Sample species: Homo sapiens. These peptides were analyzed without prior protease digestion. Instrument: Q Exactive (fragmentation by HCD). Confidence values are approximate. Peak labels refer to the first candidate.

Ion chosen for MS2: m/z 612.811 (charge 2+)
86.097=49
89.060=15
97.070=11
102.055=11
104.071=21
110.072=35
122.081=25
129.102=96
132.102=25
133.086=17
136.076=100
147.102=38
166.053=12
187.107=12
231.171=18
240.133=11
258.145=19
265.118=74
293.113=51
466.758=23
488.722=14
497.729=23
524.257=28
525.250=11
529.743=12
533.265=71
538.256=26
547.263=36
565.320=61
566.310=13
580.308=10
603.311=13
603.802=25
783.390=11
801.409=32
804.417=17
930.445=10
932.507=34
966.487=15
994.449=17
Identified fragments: y1 +L = 132.102, y2 +V = 231.171, y7 = 804.417, y8 +K = 932.507, y8++ = 466.758, b2 +YE = 293.113, b8 = 994.449, b8++ = 497.729, b9++ +V = 547.263, b8-H2O++ = 488.722, b9-H2O++ = 538.256, a2 = 265.118, precursor-H2O++ = 603.802, SV internal = 187.107, EK-H2O internal = 240.133, EK internal = 258.145, imm L/I = 86.097, imm E = 102.055, imm Y = 136.076
Proposed peptides:
* YEKDKENSVL (90%)
Mods: none
Molecular formula: C53H85N13O20
Intensity explained: 51%
Cleavages seen: 4 of 9
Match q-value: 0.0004
Precursor neutral mass: 1223.607 Da
Order not fixed by the main ion series: Y1-E2, D4-S8